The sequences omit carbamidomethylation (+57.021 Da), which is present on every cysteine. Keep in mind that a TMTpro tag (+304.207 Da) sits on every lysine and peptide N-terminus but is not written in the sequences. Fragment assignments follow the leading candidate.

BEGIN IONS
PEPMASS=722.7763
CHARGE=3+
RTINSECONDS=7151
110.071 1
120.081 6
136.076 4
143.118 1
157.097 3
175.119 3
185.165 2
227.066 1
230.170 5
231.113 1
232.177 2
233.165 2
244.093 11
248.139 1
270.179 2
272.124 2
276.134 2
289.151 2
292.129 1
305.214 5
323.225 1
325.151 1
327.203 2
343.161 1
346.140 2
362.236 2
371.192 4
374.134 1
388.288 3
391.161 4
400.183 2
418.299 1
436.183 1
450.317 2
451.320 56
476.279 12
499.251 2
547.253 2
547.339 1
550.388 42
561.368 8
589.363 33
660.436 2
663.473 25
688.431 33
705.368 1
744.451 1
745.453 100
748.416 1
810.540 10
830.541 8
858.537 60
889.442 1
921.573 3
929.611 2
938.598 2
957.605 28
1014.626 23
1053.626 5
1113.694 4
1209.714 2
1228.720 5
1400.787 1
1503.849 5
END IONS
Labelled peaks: 451.320 (y1), 550.388 (y2), 663.473 (y3), 810.540 (y4), 938.598 (y5), 1053.626 (y6), 1209.714 (y8), 362.236 (b1), 476.279 (b2), 589.363 (b3), 688.431 (b4), 745.453 (b5), 858.537 (b6), 957.605 (b7), 1014.626 (b8), 1113.694 (b9), 1228.720 (b10), 1503.849 (b12), 921.573 (y5-NH3), 561.368 (a3), 660.436 (a4), 830.541 (a6), 929.611 (a7), 157.097 (int(VG)), 244.093 (int(DQ)), 248.139 (int(QF-CO)), 270.179 (int(IVG)), 272.124 (int(GVD)), 276.134 (int(QF)), 327.203 (int(NIV)), 343.161 (int(VDQ)), 371.192 (int(VGVD)), 391.161 (int(DQF)), 400.183 (int(GVDQ)), 120.081 (imm. F), 305.214 (cleaved tag)
Candidates: {"GNIVGLVGVDQFLVK": 0.99}
Mods: only the fixed ones; Matched intensity: 91%; Cleavages seen: 14 of 14; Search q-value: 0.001; Precursor neutral mass: 2165.307 Da; Cleavage: one end was not made by the enzyme

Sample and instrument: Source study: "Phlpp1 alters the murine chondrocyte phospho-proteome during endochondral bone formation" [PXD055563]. Organism of origin: Mus musculus. Sample details: material: chondrocytes; extract: total protein (unenriched); fraction: 07. The digestion used trypsin. Spectrometer: Orbitrap Fusion Lumos.